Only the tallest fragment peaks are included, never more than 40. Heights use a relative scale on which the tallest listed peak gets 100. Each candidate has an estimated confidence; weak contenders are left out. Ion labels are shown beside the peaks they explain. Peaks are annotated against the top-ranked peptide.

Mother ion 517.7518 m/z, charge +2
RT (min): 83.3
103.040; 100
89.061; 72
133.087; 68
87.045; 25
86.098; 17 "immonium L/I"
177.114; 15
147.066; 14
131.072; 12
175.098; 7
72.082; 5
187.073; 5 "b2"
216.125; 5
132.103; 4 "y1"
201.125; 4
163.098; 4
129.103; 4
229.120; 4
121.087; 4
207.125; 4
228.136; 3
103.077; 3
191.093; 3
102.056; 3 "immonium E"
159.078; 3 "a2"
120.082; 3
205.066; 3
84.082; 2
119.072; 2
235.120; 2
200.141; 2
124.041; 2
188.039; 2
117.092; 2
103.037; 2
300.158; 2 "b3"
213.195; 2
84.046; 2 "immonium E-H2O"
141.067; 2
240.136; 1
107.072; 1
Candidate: GELNIGM(+15.99)DGL
Chance of being right: 90%
Modifications: oxidation on M7 | Molecular formula: C42H71N11O17S | Calculated mass: 1033.4750 Da | Precursor error: +13.6 ppm | Matched intensity: 8% | From protein: WD repeat-containing protein 47 (WDR47, O94967) | Order taken from the database: G1-E2, N4-G9

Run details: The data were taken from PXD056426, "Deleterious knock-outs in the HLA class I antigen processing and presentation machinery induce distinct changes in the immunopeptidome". The sample derives from Homo sapiens. Conditions of this sample: strain: HAP1; material: cultured cells; extract: HLA class I immunopeptides (W6/32 immunoprecipitation). The workflow contained no protease digestion step. Fragmentation was carried out by HCD, with Q Exactive HF as the instrument.